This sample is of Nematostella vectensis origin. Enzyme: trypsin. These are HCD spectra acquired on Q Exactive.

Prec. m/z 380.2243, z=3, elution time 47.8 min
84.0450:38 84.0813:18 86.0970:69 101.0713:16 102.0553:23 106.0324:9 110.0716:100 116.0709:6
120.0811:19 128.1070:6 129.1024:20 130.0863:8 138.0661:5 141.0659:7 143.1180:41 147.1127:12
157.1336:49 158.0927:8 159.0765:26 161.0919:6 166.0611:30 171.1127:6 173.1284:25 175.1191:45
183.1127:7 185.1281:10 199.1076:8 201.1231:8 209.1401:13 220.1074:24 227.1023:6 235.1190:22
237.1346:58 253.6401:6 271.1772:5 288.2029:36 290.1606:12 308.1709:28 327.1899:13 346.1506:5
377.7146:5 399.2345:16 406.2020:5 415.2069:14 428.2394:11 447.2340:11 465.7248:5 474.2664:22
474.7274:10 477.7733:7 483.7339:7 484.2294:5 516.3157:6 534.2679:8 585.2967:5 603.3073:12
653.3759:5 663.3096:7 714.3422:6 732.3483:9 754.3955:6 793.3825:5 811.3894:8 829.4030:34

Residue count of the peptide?
Residue count: 11.

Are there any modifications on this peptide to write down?
No modifications to list.

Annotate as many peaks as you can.
147.11 (y1 +K), 516.32 (y5), 653.38 (y6 +H), 327.19 (y6 2+), 377.71 (y7 2+ +T), 428.24 (y8 2+ +T), 477.77 (y9 2+ +V), 185.13 (b2 +AI), 129.10 (y1-H2O), 130.09 (y1-NH3), 157.13 (a2), 84.05 (immonium Q-NH3), 84.08 (immonium K-NH3), 86.10 (immonium L/I), 101.07 (immonium Q), 110.07 (immonium H)

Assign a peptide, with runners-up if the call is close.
{"AIVTTHGALQK": 0.99}

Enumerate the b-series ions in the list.
b2.